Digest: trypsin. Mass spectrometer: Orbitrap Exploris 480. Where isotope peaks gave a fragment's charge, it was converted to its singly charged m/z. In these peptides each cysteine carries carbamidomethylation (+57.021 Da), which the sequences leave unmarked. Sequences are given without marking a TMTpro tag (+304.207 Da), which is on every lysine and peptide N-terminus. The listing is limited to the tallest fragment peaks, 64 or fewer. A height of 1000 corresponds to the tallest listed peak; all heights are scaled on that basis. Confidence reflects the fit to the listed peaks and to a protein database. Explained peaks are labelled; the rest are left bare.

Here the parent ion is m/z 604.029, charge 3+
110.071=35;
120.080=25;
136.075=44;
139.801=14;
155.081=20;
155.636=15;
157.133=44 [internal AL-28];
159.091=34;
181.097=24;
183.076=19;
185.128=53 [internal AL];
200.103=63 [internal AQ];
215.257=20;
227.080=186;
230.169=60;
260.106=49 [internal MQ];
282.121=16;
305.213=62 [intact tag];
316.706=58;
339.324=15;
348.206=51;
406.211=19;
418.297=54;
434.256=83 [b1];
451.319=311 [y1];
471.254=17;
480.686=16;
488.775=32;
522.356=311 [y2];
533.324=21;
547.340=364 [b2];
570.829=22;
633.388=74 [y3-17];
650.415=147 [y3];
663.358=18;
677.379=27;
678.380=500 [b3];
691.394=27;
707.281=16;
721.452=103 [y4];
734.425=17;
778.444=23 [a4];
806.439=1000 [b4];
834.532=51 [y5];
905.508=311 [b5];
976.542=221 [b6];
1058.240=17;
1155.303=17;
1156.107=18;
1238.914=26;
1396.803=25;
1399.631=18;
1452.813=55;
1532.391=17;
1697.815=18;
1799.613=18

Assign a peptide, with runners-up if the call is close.
  EIMQVALAQAK | confident

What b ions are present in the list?
b1, b2, b3, b4, b5 and b6.